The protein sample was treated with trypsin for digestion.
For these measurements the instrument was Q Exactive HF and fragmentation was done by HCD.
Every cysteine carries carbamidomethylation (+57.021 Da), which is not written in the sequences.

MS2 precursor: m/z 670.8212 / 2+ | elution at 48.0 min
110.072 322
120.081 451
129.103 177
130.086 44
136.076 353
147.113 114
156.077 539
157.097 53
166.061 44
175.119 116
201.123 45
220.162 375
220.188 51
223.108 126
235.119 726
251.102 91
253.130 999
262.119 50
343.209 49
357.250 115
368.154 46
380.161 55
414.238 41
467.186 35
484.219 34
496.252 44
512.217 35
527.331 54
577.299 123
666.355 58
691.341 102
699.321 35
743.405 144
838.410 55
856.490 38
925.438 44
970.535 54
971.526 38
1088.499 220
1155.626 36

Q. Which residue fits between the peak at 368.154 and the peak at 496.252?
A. It works out to 128.098, which fits lysine (K) (residue mass 128.095).

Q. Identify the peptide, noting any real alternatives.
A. YSFNYGIKDPH
Posterior probability: 0.99

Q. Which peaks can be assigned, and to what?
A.
m/z 110.07: Imm-H
m/z 120.08: Imm-F
m/z 136.08: Imm-Y
m/z 156.08: y(1)
m/z 223.11: a(2)
m/z 235.12: y(2)-H2O
m/z 251.10: b(2)
m/z 253.13: y(2)
m/z 262.12: FN internal
m/z 368.15: y(3)
m/z 380.16: b(3)-H2O
m/z 484.22: a(4)
m/z 496.25: y(4)
m/z 512.22: b(4)
m/z 666.36: y(6)
m/z 925.44: y(8)-H2O
m/z 1088.50: b(9)

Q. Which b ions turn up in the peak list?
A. b2, b4 and b9.

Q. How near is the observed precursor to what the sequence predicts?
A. The m/z calculates to 670.8171, so the error is +6.1 ppm.